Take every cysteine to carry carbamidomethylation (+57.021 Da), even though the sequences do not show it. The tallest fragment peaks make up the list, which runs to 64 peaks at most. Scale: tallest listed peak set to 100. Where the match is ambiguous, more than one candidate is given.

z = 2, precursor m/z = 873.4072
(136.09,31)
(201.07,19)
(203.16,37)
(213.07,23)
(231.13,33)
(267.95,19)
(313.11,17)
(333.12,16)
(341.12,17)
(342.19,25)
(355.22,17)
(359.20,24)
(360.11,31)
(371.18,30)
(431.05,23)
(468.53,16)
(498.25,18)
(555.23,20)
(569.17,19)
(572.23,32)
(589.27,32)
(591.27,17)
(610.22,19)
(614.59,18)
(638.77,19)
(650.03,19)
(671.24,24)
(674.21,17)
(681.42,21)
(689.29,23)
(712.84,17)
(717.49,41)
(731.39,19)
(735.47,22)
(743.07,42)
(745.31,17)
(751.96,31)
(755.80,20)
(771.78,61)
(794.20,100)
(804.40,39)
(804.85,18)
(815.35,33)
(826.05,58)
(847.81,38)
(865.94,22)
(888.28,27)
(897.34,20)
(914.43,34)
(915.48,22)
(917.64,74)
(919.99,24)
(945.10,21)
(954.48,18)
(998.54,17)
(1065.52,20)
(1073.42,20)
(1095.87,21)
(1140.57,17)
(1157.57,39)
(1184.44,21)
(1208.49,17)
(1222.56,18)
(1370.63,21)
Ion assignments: 203.16 = a2, 213.07 = b2-18, 231.13 = b2, 342.19 = b3-18, 359.20 = y3-18, 360.11 = b3, 431.05 = b4, 572.23 = y5-17, 589.27 = y5, 815.35 = y7-17, 914.43 = b8, 915.48 = b8 M+1, 1073.42 = y9, 1140.57 = b10-17, 1157.57 = b10
Shortlist: {"TEEALEKLENPDQTE": "99%"}
Theoretical neutral mass: 1744.8003 Da | Protein's organism: Trichodesmium erythraeum | Order taken from the database: T1-E2, L5-E6, K7-L8, E9-N10, P11-E15

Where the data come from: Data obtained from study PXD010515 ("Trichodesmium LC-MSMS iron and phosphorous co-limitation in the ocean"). The sample was prepared from Trichodesmium erythraeum IMS101. Experimental condition: strain: IMS101. Cleaved with trypsin. Data were collected on Orbitrap Fusion. Fragment masses are of low resolution, good to about 0.5 m/z.